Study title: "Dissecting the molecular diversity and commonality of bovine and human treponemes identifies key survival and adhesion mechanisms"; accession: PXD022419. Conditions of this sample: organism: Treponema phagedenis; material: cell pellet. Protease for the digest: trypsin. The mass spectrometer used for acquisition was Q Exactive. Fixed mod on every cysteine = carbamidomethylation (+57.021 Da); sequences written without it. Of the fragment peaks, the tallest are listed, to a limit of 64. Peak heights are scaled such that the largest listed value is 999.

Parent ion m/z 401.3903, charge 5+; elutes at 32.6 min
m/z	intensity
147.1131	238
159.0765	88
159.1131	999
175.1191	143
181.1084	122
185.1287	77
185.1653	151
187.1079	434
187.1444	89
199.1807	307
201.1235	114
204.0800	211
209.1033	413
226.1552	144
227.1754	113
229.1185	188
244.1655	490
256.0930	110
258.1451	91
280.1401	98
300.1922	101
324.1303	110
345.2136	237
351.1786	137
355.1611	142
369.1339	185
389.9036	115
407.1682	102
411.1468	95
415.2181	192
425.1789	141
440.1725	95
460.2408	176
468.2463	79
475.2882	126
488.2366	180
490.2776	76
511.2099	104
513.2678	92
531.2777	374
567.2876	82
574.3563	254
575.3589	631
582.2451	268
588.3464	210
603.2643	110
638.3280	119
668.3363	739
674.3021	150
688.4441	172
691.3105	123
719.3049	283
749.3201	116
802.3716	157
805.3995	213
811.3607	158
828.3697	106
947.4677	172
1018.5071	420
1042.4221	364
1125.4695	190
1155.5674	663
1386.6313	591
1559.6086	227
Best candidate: SVLDAMCAHAAAHHADTPK
Assignment confidence: 99%
Alternative assignments: -
Modified residues: only the fixed ones; Backbone bonds with an ion: 14 of 18; Source protein: 2-aminoethylphosphonate--pyruvate transaminase (FUT82_08635, A0A0B7GPP9); Location: 174-192; Neutral mass: 2001.915 Da; Order taken from the database: S1-V2, A5-M6, C7-A8
Peak annotations:
  147.1131 y(1)
  244.1655 y(2)
  345.2136 y(3)
  460.2408 y(4)
  531.2777 y(5)
  668.3363 y(6)
  805.3995 y(7)
  947.4677 y(9)
  1018.5071 y(10)
  1155.5674 y(11)
  1386.6313 y(13)
  187.1079 b(2)
  300.1922 b(3)
  415.2181 b(4)
  226.1552 y(2)-H2O
  513.2678 y(5)-H2O
  468.2463 b(5)-H2O
  159.1131 a(2)
  181.1084 AH-CO internal
  201.1235 LD-CO internal
  209.1033 AH internal
  229.1185 LD internal
  280.1401 AHA internal
  324.1303 HAD internal
  351.1786 AHAA internal
  369.1339 CAH internal
  425.1789 HADT internal
  440.1725 CAHA internal